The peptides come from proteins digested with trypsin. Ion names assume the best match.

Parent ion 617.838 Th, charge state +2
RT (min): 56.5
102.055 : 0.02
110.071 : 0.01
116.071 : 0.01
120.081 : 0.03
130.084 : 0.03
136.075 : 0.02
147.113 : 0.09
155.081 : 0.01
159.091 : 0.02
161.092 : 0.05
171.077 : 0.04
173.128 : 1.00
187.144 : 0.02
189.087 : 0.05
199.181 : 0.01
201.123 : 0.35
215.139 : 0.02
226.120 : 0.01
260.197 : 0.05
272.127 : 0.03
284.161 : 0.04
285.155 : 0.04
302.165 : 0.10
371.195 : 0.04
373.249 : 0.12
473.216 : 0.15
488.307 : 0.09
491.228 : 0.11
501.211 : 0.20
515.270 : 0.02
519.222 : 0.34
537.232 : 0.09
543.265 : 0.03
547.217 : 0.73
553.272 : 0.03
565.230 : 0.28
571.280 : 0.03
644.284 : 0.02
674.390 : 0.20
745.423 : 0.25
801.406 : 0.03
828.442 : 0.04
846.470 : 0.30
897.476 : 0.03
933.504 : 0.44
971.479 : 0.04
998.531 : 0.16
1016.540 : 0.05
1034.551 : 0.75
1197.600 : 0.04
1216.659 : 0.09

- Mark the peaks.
  130.084  y1-NH3
147.113  y1
159.091  immonium W
161.092  TS-CO internal
171.077  TS-H2O internal
173.128  a2
187.144  LT-CO internal
189.087  TS internal
201.123  b2
215.139  LT internal
260.197  y2
284.161  b3-H2O
371.195  b4-H2O
488.307  y4
674.390  y5
745.423  y6
846.470  y7
933.504  y8
1016.540  y9-H2O
1034.551  y9

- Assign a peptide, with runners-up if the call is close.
  SLTSTAWDLLK
P(correct): 99%

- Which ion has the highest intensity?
  Ion a2 is the peak at m/z 173.128: the first 2 residues (SL), charge 1+, minus CO.